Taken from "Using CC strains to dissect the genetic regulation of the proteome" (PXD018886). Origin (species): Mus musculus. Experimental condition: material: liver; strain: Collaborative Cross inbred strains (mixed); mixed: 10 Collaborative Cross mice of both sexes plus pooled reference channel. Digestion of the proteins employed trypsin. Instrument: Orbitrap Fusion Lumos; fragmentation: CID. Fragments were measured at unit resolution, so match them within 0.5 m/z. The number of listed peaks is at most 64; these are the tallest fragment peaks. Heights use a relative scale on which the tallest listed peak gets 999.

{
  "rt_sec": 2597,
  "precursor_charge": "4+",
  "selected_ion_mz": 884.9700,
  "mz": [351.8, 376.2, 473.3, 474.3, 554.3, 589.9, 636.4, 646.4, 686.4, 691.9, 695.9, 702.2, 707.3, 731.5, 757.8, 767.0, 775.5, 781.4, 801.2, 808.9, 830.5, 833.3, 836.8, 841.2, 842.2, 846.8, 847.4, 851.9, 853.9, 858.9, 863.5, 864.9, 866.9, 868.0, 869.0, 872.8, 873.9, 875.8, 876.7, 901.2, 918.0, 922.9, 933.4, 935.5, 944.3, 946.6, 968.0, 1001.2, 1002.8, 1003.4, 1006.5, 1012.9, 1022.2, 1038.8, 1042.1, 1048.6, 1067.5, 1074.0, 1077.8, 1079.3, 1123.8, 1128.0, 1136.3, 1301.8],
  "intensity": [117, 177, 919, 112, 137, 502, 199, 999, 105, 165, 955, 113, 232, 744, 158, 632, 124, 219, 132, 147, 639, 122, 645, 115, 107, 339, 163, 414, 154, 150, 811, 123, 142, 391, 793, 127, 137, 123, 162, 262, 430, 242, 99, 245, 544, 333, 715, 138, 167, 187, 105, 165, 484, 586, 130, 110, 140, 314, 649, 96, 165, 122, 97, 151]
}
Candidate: (+229.16)-K(+229.16)DGGQYALVAAC(+57.02)AAGGQGHAM(+15.99)IVEAYPK(+229.16)
Match probability: 0.99
Modified residues: a TMT 6/10/11-plex tag on the N-terminus, a TMT 6/10/11-plex tag on K1, carbamidomethylation on C12, oxidation on M21 and a TMT 6/10/11-plex tag on K28 | Monoisotopic mass: 3535.8524 Da | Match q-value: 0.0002 | Taxon: Mus musculus | Order not shown by the fragments: K1-D2, G3-Y6, G16-G18, A20-M21, V23-E24
Peak assignments:
* 376.2 = y1 +K(+229.16)
* 473.3 = y2 +P
* 636.4 = y3 +Y
* 707.3 = y4 +A
* 935.5 = y6 +VE
* 1048.6 = y7 +I
* 851.9 = y14^2
* 922.9 = y16^2 +AA
* 1003.4 = y17^2 +C(+57.02)
* 1074.0 = y19^2 +AA
* 1123.8 = y20^2 +V
* 351.8 = b2^2 +(+229.16)-K(+229.16)D
* 554.3 = b6^2
* 589.9 = b7^2 +A
* 646.4 = b8^2 +L
* 695.9 = b9^2 +V
* 767.0 = b11^2 +AA
* 846.8 = b12^2 +C(+57.02)
* 918.0 = b14^2 +AA
* 946.6 = b15^2 +G
* 1067.5 = b18^2 +GQG
* 1136.3 = b19^2 +H
* 830.5 = b21^3 +AM(+15.99)
* 1301.8 = b22^2 +I
* 968.0 = b25^3 +VEA
* 1022.2 = b26^3 +Y
* 702.2 = b2 or y10^2
* 731.5 = a3 or b10^2
* 944.3 = b24^3 or b5
* 1038.8 = y18^2 or b17^2
* 474.3 = y2 13C